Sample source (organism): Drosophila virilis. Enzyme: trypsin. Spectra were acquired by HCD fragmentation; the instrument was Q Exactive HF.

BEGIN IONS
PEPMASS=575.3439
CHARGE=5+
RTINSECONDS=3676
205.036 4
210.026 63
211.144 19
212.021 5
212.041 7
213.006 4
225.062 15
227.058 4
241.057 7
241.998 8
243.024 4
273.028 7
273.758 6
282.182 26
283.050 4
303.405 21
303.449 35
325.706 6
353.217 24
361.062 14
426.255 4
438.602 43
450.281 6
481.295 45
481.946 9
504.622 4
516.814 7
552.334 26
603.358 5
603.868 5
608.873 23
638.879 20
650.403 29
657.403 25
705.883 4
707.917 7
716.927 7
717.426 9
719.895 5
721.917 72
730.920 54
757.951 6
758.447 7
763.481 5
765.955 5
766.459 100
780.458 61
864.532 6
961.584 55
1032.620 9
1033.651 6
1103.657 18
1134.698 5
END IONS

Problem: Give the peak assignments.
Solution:
m/z 450.281: y3 +FKR
m/z 282.182: y4(2+) +L
m/z 650.403: y5 +S
m/z 325.706: y5(2+)
m/z 763.481: y6 +L
m/z 864.532: y7 +T
m/z 961.584: y8 +P
m/z 481.295: y8(2+)
m/z 1032.620: y9 +A
m/z 516.814: y9(2+)
m/z 1103.657: y10 +A
m/z 552.334: y10(2+)
m/z 608.873: y11(2+) +L
m/z 657.403: y12(2+) +P
m/z 438.602: y12(3+)
m/z 603.358: b10(2+)
m/z 638.879: b11(2+) +A
m/z 426.255: b11(3+)
m/z 730.920: b13(2+) +PS
m/z 780.458: b14(2+) +V
m/z 721.917: b13-18(2+)
m/z 211.144: internal PL
m/z 353.217: internal PLAA

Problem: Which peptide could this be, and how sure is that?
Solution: LQRPSKPRLEAPSVPLAAPTLSLFKR, probability 0.99

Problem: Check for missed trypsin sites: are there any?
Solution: No cut occurred after R8 and K25, so the count is 2.